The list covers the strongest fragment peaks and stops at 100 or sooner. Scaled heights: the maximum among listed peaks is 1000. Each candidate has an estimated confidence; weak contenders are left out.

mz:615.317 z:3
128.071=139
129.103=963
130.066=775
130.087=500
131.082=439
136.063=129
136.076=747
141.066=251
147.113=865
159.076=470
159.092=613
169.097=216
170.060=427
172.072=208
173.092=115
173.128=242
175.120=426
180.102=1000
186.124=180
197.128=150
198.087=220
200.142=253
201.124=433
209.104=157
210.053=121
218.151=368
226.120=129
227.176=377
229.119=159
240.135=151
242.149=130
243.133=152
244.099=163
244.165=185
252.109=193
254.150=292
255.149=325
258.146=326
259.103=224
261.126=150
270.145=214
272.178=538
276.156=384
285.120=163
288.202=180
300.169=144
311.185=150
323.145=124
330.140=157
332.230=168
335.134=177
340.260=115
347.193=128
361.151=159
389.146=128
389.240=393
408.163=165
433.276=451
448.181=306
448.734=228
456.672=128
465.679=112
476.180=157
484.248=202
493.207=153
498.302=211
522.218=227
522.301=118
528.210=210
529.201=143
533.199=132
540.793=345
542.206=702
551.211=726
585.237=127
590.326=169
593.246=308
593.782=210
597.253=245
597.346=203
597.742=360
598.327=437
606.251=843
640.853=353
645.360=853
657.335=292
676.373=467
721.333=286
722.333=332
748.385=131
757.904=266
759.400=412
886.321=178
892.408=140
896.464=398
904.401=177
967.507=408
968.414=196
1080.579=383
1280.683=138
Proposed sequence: ASGNYATVIAHNPDTK[+57.0215]K
ID confidence: good
Calculated monoisotopic mass: 1842.9224 Da
Intensity explained: 36%
Taxon: Caenorhabditis elegans
Observed mass: 1842.929 Da
Order not shown by the fragments: A1-S2, G3-N4, P13-D14
Labelled peaks: {"y(1)-18": 129.103, "y(1)": 147.113, "y(5)": 645.360, "immonium Y": 136.076, "y(1)-17": 130.087, "b(2)": 159.076, "y(12)(2+)": 676.373, "y(3)": 433.276, "a(2)": 131.082, "y(6)": 759.400, "y(8)": 967.507, "y(7)": 896.464, "y(9)": 1080.579, "y(11)(2+)": 640.853, "y(9)(2+)": 540.793, "y(13)(2+)": 757.904, "b(2)-18": 141.066, "y(7)(2+)": 448.734, "internal SGN": 259.103, "b(3)-18": 198.087, "y(8)(2+)": 484.248, "internal GNY": 335.134, "y(10)(2+)": 590.326, "y(2)": 332.230, "b(4)": 330.140, "b(5)-17": 476.180, "b(5)": 493.207, "y(11)": 1280.683, "internal AHN": 323.145}

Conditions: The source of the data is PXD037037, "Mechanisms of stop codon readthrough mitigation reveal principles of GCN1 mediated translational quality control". Species in the dataset: Caenorhabditis elegans and Homo sapiens. Digestion was done with trypsin. These are HCD spectra acquired on Q Exactive HF.